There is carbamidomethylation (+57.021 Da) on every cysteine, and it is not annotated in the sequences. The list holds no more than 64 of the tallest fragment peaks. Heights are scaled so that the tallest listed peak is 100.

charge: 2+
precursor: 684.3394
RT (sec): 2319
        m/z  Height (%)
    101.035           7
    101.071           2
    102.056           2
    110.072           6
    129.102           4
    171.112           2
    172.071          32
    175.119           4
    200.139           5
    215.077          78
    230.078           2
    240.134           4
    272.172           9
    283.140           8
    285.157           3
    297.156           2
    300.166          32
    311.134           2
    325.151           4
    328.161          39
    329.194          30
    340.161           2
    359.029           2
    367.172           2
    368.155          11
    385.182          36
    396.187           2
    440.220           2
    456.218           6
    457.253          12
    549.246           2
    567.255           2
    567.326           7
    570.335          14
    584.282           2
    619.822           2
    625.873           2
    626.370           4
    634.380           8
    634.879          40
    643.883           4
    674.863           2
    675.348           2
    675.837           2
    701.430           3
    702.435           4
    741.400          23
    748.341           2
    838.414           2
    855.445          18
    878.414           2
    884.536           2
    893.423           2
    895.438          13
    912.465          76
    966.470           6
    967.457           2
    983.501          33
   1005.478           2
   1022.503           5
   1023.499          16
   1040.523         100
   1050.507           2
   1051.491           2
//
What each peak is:
| m/z | ion |
|---|---|
| 175.12 | y1 +R |
| 272.17 | y2 +P |
| 329.19 | y3 +G |
| 457.25 | y4 +Q |
| 570.34 | y5 +L |
| 741.40 | y7 +GN |
| 855.45 | y8 +N |
| 912.47 | y9 +G |
| 983.50 | y10 +A |
| 1040.52 | y11 +G |
| 101.04 | b1 +(+43.01)-G |
| 215.08 | b2 +N |
| 328.16 | b3 +L |
| 385.18 | b4 +G |
| 456.22 | b5 +A |
| 440.22 | y4-NH3 |
| 838.41 | y8-NH3 |
| 895.44 | y9-NH3 |
| 966.47 | y10-NH3 |
| 1023.50 | y11-NH3 |
| 311.13 | b3-NH3 |
| 367.17 | b4-H2O |
| 368.16 | b4-NH3 |
| 893.42 | b10-H2O |
| 300.17 | a3 |
| 675.84 | precursor-NH3++ |
| 171.11 | LG internal |
| 172.07 | GN internal |
| 283.14 | QGP internal |
| 285.16 | NLG internal |
| 101.07 | imm. Q |
Candidate sequences: {"(+43.01)-GNLGAGNGNLQGPR": "high, 90%"}
Monoisotopic mass: 1366.6702 Da
From protein: Matrin-3 (MATR3, P43243)
Residues: 374-387
Observed mass: 1366.664 Da
Order not shown by the fragments: G8-N9

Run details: The sample was taken from Homo sapiens. Sample details: strain: U2OS; treatment: untreated; time: 0 h; extract: His10-SUMO-2 conjugate purification (denaturing). Digest: trypsin. Fragmentation = HCD.